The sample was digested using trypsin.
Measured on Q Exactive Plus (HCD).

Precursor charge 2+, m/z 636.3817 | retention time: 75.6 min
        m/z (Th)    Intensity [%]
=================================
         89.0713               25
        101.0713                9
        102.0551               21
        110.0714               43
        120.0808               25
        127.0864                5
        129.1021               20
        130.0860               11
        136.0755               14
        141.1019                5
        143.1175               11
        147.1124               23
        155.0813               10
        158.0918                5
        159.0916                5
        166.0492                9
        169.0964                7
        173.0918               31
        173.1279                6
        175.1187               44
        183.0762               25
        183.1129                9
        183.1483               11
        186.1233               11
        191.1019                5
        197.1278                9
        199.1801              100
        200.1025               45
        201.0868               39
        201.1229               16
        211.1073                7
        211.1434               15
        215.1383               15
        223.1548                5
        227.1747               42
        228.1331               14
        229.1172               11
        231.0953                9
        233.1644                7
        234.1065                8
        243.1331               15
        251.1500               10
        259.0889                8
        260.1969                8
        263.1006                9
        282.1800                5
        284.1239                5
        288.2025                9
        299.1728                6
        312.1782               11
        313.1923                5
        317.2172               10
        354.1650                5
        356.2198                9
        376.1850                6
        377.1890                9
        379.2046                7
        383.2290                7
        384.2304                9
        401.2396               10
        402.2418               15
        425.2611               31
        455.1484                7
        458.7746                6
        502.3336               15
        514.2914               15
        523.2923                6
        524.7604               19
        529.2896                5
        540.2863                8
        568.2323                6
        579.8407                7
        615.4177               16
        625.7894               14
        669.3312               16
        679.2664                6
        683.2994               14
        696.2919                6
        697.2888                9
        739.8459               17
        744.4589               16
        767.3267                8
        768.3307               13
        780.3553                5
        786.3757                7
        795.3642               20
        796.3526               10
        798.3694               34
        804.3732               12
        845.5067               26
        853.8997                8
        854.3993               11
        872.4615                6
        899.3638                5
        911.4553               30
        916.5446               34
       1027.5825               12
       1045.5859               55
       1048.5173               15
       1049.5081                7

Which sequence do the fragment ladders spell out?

The neutral mass is 1270.749 Da for the 2+ precursor at m/z 636.3817.

We read the y series from the C-terminus, starting from water plus a proton (19.018):
y1 147.1124: +128.0946 = K
y2 260.1969: +113.0845 = L/I
y3 317.2172: +57.0203 = G
y4 502.3336: +185.1164 = K(+57.02)
y5 615.4177: +113.0841 = L/I
y6 744.4589: +129.0412 = E
y7 845.5067: +101.0478 = T
y8 916.5446: +71.0379 = A
y9 1045.5859: +129.0413 = E
Last y ion to MH+: 226.17 = a mass that would fit L/I + L/I

From a start of one proton (1.007), the b ions read from the N-terminal end:
b2 227.1747: +226.1674 = a mass that would fit L/I + L/I
b3 356.2198: +129.0451 = E

Result: <226.1674>EATELK[+57.0215]GLK, incomplete where a mass is shown. Leu and Ile weigh the same, so both are written L.

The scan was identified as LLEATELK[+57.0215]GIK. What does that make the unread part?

226.1674: LL, 226.168 by calculation
Total: 1270.750 Da calculated, 1270.749 Da from the precursor.

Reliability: very likely
Labelled peaks: immonium E 102.0551; y1-H2O 129.1021; y1-NH3 130.0860; y1 147.1124; a2 199.1801; b2 227.1747; y2 260.1969; y3 317.2172; b3 356.2198; y8²⁺ 458.7746; y4 502.3336; y9-H2O²⁺ 514.2914; y9²⁺ 523.2923; y10²⁺ 579.8407; y5 615.4177; y6 744.4589; y7 845.5067; y8 916.5446; y9-H2O 1027.5825; y9 1045.5859